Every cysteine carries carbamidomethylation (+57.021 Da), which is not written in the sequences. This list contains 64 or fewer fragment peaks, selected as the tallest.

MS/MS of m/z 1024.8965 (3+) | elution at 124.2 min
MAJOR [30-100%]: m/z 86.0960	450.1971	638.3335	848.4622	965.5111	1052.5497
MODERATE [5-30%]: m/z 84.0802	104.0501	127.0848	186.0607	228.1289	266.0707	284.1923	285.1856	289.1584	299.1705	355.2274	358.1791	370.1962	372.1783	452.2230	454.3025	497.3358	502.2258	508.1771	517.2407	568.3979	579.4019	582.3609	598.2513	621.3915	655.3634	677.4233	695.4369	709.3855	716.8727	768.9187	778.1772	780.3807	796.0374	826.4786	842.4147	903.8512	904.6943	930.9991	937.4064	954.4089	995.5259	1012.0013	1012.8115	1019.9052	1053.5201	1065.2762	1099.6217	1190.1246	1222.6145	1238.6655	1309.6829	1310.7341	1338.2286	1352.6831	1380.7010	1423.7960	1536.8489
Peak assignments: 289.1584 y2 +NR | 452.2230 y3 +Y | 638.3335 y5 +SV | 848.4622 y7 +PI | 995.5259 y8 +F | 1052.5497 y9 +G | 1352.6831 y11 +EK[Carbamyl] | 768.9187 y13^2+ +IA | 284.1923 b3 +IGL | 355.2274 b4 +A | 695.4369 b8 | 826.4786 b9 +M | 1238.6655 b13 | 1536.8489 b16 +ALN | 965.5111 y17-H2O^2+ | 677.4233 b8-H2O | 299.1705 internal NLA | 86.0960 L/I immonium | 104.0501 M immonium
What it could be:
#1 IGLAGLAVMGQNLALNIAEK[Carbamyl]GFPISVYNR, probability 40%
Neutral mass: 3071.668 Da

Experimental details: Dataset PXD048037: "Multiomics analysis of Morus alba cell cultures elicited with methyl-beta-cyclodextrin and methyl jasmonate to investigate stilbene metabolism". Source species: Morus alba. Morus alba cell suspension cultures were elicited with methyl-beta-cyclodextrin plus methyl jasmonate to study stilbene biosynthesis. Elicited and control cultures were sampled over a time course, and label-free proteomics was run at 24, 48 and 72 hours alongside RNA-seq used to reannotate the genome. The sample: material: suspension culture cells; extract: total protein, phenol extraction, tryptic digest. Peptides were generated by digestion with trypsin. Run on 6550 iFunnel Q-TOF LC/MS, fragmented with CID.